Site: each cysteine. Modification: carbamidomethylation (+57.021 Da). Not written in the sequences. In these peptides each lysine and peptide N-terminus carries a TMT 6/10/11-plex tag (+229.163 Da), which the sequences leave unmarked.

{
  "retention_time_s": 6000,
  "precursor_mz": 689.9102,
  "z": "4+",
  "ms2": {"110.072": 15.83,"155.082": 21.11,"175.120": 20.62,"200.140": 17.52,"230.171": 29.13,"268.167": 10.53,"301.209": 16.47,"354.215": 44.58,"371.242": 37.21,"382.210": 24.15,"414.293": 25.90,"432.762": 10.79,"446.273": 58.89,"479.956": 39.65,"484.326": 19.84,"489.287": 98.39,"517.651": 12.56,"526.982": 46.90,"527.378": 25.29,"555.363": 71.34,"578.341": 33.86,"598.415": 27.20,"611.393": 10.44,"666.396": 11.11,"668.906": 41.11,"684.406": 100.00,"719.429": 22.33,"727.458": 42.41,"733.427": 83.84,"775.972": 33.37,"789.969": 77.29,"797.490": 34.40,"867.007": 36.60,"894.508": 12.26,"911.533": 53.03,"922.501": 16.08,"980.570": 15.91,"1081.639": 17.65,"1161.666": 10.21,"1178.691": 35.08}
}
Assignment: AIIAEHKDELPGINIEALPVR
ID confidence: 99%
Mods: only the fixed ones
Theoretical neutral mass: 2755.6002 Da
Cleavages seen: 19 of 20
From protein: Penicillin-binding protein 2 (Dhaf_4348, B8FVF1)
Species: Desulfitobacterium hafniense
Order not shown by the fragments: P19-V20
Ions assigned: [(175.120, "y1"), (371.242, "y3"), (484.326, "y4"), (555.363, "y5"), (684.406, "y6"), (797.490, "y7"), (911.533, "y8"), (1081.639, "y10"), (1178.691, "y11"), (301.209, "b1"), (414.293, "b2"), (527.378, "b3"), (598.415, "b4"), (727.458, "b5"), (432.762, "b6++"), (611.393, "b7++"), (668.906, "b8++"), (446.273, "b8+++"), (733.427, "b9++"), (489.287, "b9+++"), (789.969, "b10++"), (526.982, "b10+++"), (867.007, "b12++"), (578.341, "b12+++"), (980.570, "b14++"), (354.215, "y3-NH3"), (666.396, "y6-H2O"), (894.508, "y8-NH3"), (1161.666, "y11-NH3"), (155.082, "internal PG"), (268.167, "internal LPG"), (382.210, "internal PGIN"), (110.072, "imm. H"), (230.171, "whole tag")]

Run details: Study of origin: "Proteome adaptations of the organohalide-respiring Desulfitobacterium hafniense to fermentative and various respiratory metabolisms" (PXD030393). The sample was sourced from Desulfitobacterium hafniense DCB-2. Sample details: strain: DCB-2; material: cells; extract: OFF-Gel peptide fraction; fraction: 03. The protease here was trypsin. Instrument = Orbitrap Fusion Lumos; fragmentation = HCD.